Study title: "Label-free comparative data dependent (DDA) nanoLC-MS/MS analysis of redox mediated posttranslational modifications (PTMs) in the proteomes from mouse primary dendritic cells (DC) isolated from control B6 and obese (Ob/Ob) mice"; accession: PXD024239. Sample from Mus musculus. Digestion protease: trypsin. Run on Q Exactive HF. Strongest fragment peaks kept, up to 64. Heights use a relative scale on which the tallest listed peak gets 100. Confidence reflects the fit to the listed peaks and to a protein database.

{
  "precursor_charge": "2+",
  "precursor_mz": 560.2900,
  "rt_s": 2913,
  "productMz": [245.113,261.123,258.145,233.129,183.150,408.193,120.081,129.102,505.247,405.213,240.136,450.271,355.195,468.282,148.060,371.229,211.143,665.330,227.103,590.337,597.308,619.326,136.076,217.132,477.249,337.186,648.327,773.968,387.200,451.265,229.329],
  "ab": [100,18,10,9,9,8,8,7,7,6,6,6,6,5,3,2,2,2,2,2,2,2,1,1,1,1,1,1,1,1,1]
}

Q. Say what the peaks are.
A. y1 148.060; y2 245.113; b2 258.145; b3 355.195; b5 665.330; y2-H2O 227.103; b2-H2O 240.136; b3-H2O 337.186; PI-CO internal 183.150; PI internal 211.143; PY-CO internal 233.129; PY internal 261.123; PYF internal 408.193; PYFP internal 505.247; immonium F 120.081; immonium Y 136.076

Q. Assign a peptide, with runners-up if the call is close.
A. EKPYFPIPE
Confidence: 99%

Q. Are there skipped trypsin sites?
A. Missed cleavages: none.